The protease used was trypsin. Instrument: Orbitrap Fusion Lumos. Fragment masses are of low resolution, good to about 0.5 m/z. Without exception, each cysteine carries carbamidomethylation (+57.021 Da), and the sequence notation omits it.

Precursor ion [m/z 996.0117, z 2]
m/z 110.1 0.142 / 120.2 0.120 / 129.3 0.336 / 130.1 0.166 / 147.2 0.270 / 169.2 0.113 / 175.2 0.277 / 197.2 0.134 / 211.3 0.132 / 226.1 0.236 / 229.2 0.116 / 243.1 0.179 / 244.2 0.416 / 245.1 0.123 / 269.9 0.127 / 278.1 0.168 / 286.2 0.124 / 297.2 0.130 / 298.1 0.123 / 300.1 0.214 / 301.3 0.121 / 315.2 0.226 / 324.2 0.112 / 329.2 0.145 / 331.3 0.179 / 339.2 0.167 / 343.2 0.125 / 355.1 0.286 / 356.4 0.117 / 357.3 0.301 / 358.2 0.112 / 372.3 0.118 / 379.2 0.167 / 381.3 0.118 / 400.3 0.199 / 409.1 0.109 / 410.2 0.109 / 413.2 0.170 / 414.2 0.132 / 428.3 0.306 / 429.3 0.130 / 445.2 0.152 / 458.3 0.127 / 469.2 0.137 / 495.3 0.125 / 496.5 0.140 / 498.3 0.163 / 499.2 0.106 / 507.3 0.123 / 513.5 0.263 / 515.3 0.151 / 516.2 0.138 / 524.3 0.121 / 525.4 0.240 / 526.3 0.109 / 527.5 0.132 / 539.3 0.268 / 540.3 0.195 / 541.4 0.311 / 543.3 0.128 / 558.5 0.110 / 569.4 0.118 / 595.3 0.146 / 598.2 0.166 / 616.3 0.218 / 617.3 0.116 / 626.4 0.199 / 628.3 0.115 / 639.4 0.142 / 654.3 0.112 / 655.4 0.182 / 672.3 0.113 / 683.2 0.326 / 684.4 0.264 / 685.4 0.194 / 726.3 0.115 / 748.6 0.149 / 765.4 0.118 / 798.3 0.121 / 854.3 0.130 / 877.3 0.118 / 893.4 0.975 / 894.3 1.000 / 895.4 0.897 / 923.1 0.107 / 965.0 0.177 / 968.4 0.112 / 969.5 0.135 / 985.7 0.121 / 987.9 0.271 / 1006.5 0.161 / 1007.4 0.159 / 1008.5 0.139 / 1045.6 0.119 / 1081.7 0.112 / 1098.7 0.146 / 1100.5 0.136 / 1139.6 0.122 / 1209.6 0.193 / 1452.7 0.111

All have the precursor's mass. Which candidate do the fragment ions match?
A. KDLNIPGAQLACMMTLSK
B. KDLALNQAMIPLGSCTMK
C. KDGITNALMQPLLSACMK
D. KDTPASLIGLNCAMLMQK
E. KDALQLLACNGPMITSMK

B, KDLALNQAMIPLGSCTMK.

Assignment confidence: 0.99
Peaks accounted for: 129.3: y1-H2O; 147.2: y1; 226.1: b2-H2O; 244.2: b2; 278.1: y2; 339.2: b3-H2O; 357.3: b3; 379.2: y3; 400.3: a4; 410.2: b4-H2O; 428.3: b4; 539.3: y4; 541.4: b5; 569.4: y10++; 626.4: y5; 655.4: b6; 683.2: y6; 765.4: b7-H2O; 893.4: y8; 1006.5: y9; 1081.7: b10-NH3; 1098.7: b10